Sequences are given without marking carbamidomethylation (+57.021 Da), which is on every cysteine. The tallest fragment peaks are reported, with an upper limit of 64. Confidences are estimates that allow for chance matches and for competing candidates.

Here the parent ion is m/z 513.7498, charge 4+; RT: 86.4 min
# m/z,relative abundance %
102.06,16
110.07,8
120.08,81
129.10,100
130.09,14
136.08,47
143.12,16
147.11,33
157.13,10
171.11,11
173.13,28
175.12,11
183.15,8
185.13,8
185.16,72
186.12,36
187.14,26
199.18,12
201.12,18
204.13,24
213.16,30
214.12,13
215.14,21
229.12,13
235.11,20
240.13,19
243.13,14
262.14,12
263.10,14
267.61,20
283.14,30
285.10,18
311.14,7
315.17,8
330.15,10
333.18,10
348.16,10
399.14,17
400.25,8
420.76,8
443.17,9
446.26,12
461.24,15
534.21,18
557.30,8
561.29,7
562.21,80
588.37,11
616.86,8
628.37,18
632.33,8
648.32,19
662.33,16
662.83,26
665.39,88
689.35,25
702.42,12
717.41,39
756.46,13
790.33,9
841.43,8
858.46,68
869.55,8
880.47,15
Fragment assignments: 147.11 [y1]; 204.13 [y2]; 333.18 [y3]; 446.26 [y4]; 561.29 [y5]; 648.32 [y6]; 858.46 [y8]; 689.35 [y12(2+)]; 285.10 [b2]; 399.14 [b3]; 562.21 [b4]; 129.10 [y1-H2O]; 130.09 [y1-NH3]; 186.12 [y2-H2O]; 315.17 [y3-H2O]; 841.43 [y8-NH3]; 534.21 [a4]; 102.06 [E immonium]; 110.07 [H immonium]; 120.08 [F immonium]; 136.08 [Y immonium]
Top hit: M(+15.99)HNYLDFEKPISDLEGK, probability 0.99
Monoisotopic mass: 2050.9670 Da
Matched intensity: 45%
Cleavages seen: 11 of 16
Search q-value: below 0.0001
Precursor neutral mass: 2050.970 Da

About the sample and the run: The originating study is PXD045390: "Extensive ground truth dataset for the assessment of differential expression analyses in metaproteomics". FASP (pure cultures, matrix 1) or S-Trap (matrices 2, 3) lysis and tryptic digestion, C18 desalting; peptides mixed at defined ratios; 1 µg on 75 cm C18 nanoLC, 140 min gradient, Orbitrap Exploris 480 DDA top15. Protein digestion was performed with trypsin. Acquired on Orbitrap Exploris 480 with HCD.